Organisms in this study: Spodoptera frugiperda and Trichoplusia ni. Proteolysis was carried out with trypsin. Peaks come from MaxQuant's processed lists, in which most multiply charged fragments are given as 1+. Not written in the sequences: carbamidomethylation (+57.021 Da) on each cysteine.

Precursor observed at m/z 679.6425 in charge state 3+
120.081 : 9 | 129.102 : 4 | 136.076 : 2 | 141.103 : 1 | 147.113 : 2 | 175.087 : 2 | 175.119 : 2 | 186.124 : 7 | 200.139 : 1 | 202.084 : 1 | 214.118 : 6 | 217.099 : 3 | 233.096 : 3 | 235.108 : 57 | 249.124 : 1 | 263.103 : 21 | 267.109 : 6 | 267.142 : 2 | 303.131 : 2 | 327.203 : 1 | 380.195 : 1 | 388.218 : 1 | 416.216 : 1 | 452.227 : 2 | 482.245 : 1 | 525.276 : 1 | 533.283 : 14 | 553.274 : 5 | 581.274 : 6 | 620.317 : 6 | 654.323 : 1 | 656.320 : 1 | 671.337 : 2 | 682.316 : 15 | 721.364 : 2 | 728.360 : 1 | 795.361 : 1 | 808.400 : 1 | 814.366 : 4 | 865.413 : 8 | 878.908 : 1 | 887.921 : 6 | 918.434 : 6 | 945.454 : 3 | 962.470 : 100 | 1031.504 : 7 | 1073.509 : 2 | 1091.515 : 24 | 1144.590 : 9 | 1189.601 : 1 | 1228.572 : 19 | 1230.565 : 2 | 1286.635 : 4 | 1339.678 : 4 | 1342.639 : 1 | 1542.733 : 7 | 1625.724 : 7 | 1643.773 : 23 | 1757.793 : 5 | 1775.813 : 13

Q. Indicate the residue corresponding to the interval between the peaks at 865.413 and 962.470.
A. The observed gap, 97.057, agrees with the residue mass of proline (P), 97.053.

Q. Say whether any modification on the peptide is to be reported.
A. Negative.

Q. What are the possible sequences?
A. DFMTSNIHEPGSTSPFNR
Probability correct: 0.99
Next best: none in contention

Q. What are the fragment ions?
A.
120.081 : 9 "imm F" | 129.102 : 4 "?" | 136.076 : 2 "?" | 141.103 : 1 "?" | 147.113 : 2 "?" | 175.087 : 2 "?" | 175.119 : 2 "y1" | 186.124 : 7 "?" | 200.139 : 1 "?" | 202.084 : 1 "SN internal" | 214.118 : 6 "?" | 217.099 : 3 "?" | 233.096 : 3 "MT internal" | 235.108 : 57 "a2" | 249.124 : 1 "?" | 263.103 : 21 "b2" | 267.109 : 6 "HE internal" | 267.142 : 2 "y4++" | 303.131 : 2 "TSN internal" | 327.203 : 1 "?" | 380.195 : 1 "IHE internal" | 388.218 : 1 "?" | 416.216 : 1 "TSNI internal" | 452.227 : 2 "SNIH internal" | 482.245 : 1 "?" | 525.276 : 1 "?" | 533.283 : 14 "y4" | 553.274 : 5 "?" | 581.274 : 6 "?" | 620.317 : 6 "y5" | 654.323 : 1 "?" | 656.320 : 1 "?" | 671.337 : 2 "y12++" | 682.316 : 15 "?" | 721.364 : 2 "y6" | 728.360 : 1 "y13++" | 795.361 : 1 "?" | 808.400 : 1 "y7" | 814.366 : 4 "?" | 865.413 : 8 "y8" | 878.908 : 1 "y16-H2O++" | 887.921 : 6 "y16++" | 918.434 : 6 "?" | 945.454 : 3 "y9-NH3" | 962.470 : 100 "y9" | 1031.504 : 7 "?" | 1073.509 : 2 "y10-H2O" | 1091.515 : 24 "y10" | 1144.590 : 9 "?" | 1189.601 : 1 "?" | 1228.572 : 19 "y11" | 1230.565 : 2 "?" | 1286.635 : 4 "?" | 1339.678 : 4 "?" | 1342.639 : 1 "?" | 1542.733 : 7 "y14" | 1625.724 : 7 "?" | 1643.773 : 23 "y15" | 1757.793 : 5 "y16-NH3" | 1775.813 : 13 "?"

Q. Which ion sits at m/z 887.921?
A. m/z 887.921 is labelled y16++, which refers to the last 16 residues (MTSNIHEPGSTSPFNR), charge 2+.

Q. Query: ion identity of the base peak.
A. The m/z 962.470 peak is y9, meaning the last 9 residues (PGSTSPFNR), charge 1+.